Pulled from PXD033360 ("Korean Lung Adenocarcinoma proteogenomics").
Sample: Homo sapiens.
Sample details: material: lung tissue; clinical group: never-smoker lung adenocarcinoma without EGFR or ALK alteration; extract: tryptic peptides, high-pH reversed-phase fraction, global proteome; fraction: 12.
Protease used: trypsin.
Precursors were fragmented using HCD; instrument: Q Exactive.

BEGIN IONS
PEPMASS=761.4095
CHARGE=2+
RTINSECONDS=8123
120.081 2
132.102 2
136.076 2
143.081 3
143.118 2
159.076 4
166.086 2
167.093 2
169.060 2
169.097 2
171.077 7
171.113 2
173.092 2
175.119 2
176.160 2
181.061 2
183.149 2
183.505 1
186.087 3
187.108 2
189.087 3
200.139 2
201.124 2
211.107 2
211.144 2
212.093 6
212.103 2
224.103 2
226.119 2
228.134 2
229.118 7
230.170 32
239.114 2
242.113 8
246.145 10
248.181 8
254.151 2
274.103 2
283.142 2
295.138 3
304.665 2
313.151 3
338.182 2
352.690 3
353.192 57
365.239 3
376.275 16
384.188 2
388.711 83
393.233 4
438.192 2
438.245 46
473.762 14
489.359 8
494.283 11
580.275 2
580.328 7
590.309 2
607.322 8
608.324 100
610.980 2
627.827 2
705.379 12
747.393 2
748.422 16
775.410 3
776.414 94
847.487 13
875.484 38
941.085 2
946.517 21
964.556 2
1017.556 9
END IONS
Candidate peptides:
1. (tmt)-YTNPAVAATSANL: very strong, 99%
Precursor error: +0.4 ppm
Protein: Mucin-1 (MUC1, P15941)
Taxon: Homo sapiens
Neutral mass: 1520.804 Da
Peptide ends: one end was not made by the enzyme
Order taken from the database: T9-A11
Ion assignments:
m/z 608.324: b3
m/z 776.414: b5
m/z 875.484: b6
m/z 230.170: tag ion
m/z 946.517: b7
m/z 748.422: a5
m/z 847.487: a6
m/z 705.379: b4
m/z 494.283: b2
m/z 246.145: y2
m/z 1017.556: b8
m/z 580.328: a3
m/z 229.118: y2-NH3
m/z 171.077: int(TS-H2O)
m/z 393.233: b1
m/z 159.076: int(SA)
m/z 186.087: int(AN)
m/z 313.151: int(TNP)
m/z 365.239: a1
m/z 295.138: int(TNP-H2O)
m/z 143.081: int(AA)
m/z 189.087: int(TS)
m/z 173.092: int(AT)
m/z 384.188: int(TNPA)
m/z 171.113: int(AV)
m/z 228.134: y2-H2O
m/z 590.309: b3-H2O
m/z 283.142: int(NPA)
m/z 136.076: imm. Y
m/z 169.097: int(PA)
m/z 212.103: int(NP)
m/z 143.118: int(AV-CO)
m/z 132.102: y1